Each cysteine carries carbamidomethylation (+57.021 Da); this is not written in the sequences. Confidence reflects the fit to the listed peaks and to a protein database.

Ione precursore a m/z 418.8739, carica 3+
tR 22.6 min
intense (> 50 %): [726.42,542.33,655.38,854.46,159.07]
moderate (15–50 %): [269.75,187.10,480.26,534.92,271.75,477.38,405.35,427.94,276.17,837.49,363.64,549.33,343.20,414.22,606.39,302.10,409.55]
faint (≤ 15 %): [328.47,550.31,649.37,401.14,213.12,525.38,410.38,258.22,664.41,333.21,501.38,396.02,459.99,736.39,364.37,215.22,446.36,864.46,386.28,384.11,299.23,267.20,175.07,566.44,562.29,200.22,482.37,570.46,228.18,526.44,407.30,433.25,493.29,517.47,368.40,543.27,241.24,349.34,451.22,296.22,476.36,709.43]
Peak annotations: 175.07 -> y1 +R, 276.17 -> y2 +T, 405.35 -> y3 +E, 542.33 -> y4 +H, 271.75 -> y4++, 655.38 -> y5 +I, 328.47 -> y5++, 726.42 -> y6 +A, 363.64 -> y6++, 854.46 -> y7 +Q, 427.94 -> y7++, 477.38 -> y8++ +V, 534.92 -> y9++ +D, 570.46 -> y10++ +A, 187.10 -> b2 +DA, 302.10 -> b3 +D, 401.14 -> b4 +V, 258.22 -> y2-H2O, 709.43 -> y6-NH3, 837.49 -> y7-NH3, 159.07 -> a2, 543.27 -> y4 M+1
Best candidate: DADVQAIHETR (secure, 99%)
Modifications: none; Elemental formula: C51H83N17O20; Theoretical neutral mass: 1253.6000 Da; Error: -0.1 ppm; Share of listed intensity explained: 62%; Residues whose order the peaks leave open: none

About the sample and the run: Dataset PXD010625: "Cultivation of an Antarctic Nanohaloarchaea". The sample: run type: fraction series; organism: Candidatus Nanohaloarchaeum antarcticus with Halorubrum lacusprofundi (enrichment co-culture); material: cells (whole cell protein extract); extract: SDS-PAGE gel slice, in-gel trypsin digest; fraction: gel slice 95-175 kDa. Enzyme: trypsin. MS instrument: Orbitrap Fusion Lumos. Low-resolution MS/MS; allow 0.5 m/z on fragment masses.